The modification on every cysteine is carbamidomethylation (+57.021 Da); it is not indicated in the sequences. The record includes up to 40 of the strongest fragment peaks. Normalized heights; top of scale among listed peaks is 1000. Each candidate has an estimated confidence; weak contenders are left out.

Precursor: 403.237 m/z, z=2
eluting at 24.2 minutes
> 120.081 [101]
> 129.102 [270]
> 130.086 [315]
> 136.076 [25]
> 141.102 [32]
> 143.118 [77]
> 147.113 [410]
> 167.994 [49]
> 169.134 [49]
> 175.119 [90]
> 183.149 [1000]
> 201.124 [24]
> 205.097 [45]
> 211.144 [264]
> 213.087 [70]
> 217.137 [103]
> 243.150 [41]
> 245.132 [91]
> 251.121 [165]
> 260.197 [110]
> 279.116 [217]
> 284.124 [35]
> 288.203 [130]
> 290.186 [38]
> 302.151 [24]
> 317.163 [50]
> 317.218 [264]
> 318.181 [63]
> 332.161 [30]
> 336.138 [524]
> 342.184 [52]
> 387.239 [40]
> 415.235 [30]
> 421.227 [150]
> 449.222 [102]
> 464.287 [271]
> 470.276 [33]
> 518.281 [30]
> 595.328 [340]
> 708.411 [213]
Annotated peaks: y1+ +K at 147.11, y2+ +I at 260.20, y3+ +G at 317.22, y4+ +F at 464.29, y5+ +M at 595.33, y6+ +I at 708.41, b2+ +PI at 211.14, b3+ +M at 342.18, y1-H2O+ at 129.10, y1-NH3+ at 130.09, a2+ at 183.15, internal-FG at 205.10, internal-IM-CO at 217.14, internal-IM at 245.13, internal-MF-CO at 251.12, internal-MF at 279.12, internal-FGI at 318.18, internal-MFG at 336.14, internal-IMFG at 449.22, F immonium at 120.08
Match: PIMFGIK (very strong, 99%)
Matched intensity: 82%
Backbone bonds with an ion: 6 of 6
Taxon: Homo sapiens

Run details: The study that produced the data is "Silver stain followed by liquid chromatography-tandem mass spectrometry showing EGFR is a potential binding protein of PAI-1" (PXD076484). The sample under study is from Homo sapiens. The study sought proteins binding plasminogen activator inhibitor-1 (PAI-1, SERPINE1) in human pancreatic ductal adenocarcinoma cells. Flag-tagged PAI-1 was immunoprecipitated from Panc-1 cells, separated by gel with silver staining, and analysed by LC-MS/MS; EGFR emerged as a candidate binding partner. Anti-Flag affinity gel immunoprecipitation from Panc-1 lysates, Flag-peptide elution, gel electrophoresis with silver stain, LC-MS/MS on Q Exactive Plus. Sample details: strain: Panc-1; material: pancreatic ductal adenocarcinoma cells; treatment: pull-down with bait Flag-PAI-1; extract: anti-Flag immunoprecipitate. The sample was digested using trypsin. Which instrument and fragmentation? Q Exactive Plus and HCD.